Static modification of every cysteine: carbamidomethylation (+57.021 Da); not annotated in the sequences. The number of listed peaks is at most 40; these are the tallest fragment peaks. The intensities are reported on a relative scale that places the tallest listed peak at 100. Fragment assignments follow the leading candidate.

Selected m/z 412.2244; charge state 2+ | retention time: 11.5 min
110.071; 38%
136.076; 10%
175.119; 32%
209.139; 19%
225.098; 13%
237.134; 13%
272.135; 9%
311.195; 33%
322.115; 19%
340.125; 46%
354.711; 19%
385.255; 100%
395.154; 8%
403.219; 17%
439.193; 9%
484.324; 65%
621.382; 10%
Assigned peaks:
175.12: y1
385.26: y3
484.32: y4
621.38: y5
311.20: y5²⁺
354.71: y6²⁺
340.13: b3
439.19: b4
322.12: b3-H2O
403.22: prec-H2O²⁺
209.14: int HV-CO
225.10: int SH
237.13: int HV
110.07: imm(H)
ID: DSHVPIR
Posterior probability: 0.98
Mods: none
Elemental formula: C35H58N12O11
Bonds covered: 5 of 6
Residues the ladder does not order: P5-I6

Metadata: Conditions of this sample: material: biological traces on historical clothing; extract: SDS-PAGE single band, trypsin digest. Digestion: trypsin. Source instrument: Orbitrap Astral.